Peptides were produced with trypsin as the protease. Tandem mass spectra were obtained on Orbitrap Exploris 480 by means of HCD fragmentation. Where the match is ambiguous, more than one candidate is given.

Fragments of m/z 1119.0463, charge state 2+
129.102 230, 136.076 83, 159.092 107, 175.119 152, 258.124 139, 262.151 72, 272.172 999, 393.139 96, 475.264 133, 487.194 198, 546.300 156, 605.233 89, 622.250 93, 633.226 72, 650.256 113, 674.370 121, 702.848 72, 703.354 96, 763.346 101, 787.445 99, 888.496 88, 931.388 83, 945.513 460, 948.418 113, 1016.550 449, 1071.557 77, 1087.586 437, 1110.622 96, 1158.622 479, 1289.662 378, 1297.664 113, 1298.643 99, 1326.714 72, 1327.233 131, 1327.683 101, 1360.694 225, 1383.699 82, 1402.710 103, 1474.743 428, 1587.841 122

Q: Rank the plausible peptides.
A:
  AWNDYINAMAAAGTLQAGGVSR | almost certain

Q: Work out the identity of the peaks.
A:
136.076 imm(Y)
159.092 imm(W)
175.119 y1
258.124 b2
262.151 y2
393.139 int(NDY)
475.264 y5
487.194 b4
546.300 y6
633.226 b5-NH3
650.256 b5
763.346 b6
787.445 y8
888.496 y9
931.388 b8-NH3
945.513 y10
948.418 b8
1016.550 y11
1087.586 y12
1158.622 y13
1289.662 y14
1360.694 y15
1474.743 y16
1587.841 y17

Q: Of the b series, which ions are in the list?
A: b2, b4, b5, b6 and b8.

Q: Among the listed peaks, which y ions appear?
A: y1, y2, y5, y6, y8, y9, y10, y11, y12, y13, y14, y15, y16 and y17.

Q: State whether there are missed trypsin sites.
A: None.

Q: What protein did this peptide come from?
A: Serine/threonine protein kinase (Amuc_1994, B2UP34), residues 290 to 311.